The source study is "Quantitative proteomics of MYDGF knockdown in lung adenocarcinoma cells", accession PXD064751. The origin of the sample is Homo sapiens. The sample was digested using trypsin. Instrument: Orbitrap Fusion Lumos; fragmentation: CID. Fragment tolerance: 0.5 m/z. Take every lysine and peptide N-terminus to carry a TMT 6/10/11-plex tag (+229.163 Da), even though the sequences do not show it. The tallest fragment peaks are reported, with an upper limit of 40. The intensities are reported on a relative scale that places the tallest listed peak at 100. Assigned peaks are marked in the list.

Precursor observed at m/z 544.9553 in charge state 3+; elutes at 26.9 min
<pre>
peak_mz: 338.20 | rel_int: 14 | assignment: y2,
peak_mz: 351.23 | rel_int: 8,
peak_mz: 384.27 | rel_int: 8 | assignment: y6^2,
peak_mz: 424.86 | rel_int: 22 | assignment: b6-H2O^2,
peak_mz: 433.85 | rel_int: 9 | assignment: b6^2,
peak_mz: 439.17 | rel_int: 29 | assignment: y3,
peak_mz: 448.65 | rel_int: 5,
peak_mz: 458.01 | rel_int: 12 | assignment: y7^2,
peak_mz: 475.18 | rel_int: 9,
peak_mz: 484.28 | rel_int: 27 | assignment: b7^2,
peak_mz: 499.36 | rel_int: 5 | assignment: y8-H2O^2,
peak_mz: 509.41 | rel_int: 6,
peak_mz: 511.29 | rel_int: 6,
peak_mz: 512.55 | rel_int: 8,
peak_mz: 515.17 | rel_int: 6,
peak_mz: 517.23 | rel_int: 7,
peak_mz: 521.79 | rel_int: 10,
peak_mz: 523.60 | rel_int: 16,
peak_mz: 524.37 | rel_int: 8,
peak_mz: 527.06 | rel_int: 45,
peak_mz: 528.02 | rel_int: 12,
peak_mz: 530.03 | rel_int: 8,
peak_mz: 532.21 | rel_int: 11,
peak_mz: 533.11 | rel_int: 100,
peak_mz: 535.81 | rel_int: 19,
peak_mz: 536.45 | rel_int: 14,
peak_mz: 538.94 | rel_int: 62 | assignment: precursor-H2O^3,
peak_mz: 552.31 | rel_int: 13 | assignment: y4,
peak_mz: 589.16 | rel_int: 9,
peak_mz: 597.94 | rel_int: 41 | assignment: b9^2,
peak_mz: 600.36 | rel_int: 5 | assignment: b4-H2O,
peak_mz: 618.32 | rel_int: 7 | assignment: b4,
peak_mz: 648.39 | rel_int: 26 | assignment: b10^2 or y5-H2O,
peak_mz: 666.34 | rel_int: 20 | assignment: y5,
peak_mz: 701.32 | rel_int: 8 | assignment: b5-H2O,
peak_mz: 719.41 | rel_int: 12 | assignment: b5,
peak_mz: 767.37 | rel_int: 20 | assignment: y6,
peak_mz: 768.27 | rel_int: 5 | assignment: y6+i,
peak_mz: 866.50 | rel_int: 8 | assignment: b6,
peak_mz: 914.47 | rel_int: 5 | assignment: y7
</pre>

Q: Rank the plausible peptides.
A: EATSTFTNITYR
Conf.: 0.99